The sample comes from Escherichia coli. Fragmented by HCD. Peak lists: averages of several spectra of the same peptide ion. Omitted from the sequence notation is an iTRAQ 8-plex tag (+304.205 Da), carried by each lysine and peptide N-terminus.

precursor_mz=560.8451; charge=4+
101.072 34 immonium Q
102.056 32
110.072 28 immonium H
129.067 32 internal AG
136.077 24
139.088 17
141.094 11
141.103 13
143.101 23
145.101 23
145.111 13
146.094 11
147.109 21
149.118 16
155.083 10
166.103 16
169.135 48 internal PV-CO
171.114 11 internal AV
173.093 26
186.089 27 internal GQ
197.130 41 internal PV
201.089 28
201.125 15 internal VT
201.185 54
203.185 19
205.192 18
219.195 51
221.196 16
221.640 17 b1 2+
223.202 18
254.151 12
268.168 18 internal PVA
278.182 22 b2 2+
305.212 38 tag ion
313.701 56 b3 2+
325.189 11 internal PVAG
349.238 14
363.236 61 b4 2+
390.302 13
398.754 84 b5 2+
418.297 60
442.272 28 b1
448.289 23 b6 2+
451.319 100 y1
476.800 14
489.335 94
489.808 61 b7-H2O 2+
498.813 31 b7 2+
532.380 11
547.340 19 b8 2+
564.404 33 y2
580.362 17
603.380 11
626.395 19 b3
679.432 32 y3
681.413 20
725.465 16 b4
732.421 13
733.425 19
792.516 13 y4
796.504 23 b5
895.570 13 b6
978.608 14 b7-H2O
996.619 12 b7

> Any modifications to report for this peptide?
No, none.

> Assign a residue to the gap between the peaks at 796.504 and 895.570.
The spacing comes out at 99.066. That corresponds to valine (V), residue mass 99.068.

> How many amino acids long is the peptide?
Length: 16 residues.

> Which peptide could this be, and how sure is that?
HLAVAVTPVAGQLDLK
Estimated confidence: 99%

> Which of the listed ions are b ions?
b1, b2, b3, b4, b5, b6, b7 and b8.

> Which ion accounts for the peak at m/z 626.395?
The m/z 626.395 peak is b3, meaning the first 3 residues (HLA), charge 1+.

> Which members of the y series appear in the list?
y1, y2, y3 and y4.